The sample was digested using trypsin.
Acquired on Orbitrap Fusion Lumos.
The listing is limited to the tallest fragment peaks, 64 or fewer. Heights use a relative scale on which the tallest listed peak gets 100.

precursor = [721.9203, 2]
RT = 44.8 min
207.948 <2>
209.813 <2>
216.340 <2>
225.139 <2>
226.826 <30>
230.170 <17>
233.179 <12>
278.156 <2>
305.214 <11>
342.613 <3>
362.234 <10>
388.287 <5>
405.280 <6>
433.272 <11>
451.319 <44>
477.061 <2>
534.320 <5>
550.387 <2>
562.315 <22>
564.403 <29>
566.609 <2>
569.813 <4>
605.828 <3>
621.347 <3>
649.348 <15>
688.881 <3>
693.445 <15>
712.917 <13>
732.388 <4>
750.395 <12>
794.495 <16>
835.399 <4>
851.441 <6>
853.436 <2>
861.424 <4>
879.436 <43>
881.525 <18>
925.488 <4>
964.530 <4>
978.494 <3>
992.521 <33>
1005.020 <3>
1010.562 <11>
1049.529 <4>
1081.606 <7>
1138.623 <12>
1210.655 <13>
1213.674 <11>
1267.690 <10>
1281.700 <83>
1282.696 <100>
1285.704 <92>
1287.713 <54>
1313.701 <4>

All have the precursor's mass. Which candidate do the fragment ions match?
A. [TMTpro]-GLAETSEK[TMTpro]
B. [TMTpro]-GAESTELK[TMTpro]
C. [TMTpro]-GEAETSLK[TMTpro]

The peptide is [TMTpro]-GAESTELK[TMTpro] (B).

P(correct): 99%
Fragment ions: 451.32 y1 | 564.40 y2 | 693.45 y3 | 794.50 y4 | 881.53 y5 | 1010.56 y6 | 1081.61 y7 | 362.23 b1 | 433.27 b2 | 562.32 b3 | 649.35 b4 | 750.40 b5 | 879.44 b6 | 992.52 b7 | 732.39 b5-H2O | 861.42 b6-H2O | 405.28 a2 | 534.32 a3 | 621.35 a4 | 851.44 a6 | 964.53 a7 | 712.92 parent-H2O++ | 305.21 tag ion